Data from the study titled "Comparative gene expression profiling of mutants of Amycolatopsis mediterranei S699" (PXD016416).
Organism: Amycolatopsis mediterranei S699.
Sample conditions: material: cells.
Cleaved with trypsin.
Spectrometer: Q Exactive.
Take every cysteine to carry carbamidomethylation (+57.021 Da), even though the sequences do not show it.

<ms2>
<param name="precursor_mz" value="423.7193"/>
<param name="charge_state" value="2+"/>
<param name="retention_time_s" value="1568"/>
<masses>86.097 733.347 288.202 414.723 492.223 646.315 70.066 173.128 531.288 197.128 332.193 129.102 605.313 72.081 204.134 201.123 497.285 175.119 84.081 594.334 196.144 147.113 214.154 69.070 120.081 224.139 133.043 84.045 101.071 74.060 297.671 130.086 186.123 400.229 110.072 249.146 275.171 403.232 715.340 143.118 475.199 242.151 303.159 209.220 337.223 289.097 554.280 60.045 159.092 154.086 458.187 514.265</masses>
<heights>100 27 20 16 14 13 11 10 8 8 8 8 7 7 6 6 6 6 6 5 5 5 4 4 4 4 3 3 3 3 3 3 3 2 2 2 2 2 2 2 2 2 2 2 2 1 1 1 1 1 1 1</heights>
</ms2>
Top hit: ISDQDLR, 0.99
Molecular formula: C34H59N11O14; Precursor mass error: -0.3 ppm; Bonds covered: 6 of 6; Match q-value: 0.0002; From protein: Glutamine--fructose-6-phosphate aminotransferase [isomerizing] (glmS, A0A9R0NRC8); Residues: 292-298; Residues whose order the peaks leave open: none
Explained peaks: 86.10 is imm. L/I; 733.35 is y6; 288.20 is y2; 646.32 is y5; 173.13 is a2; 531.29 is y4; 201.12 is b2; 175.12 is y1; 84.05 is imm. Q-17; 101.07 is imm. Q; 403.23 is y3; 715.34 is y6-18; 60.05 is imm. S; 514.27 is y4-17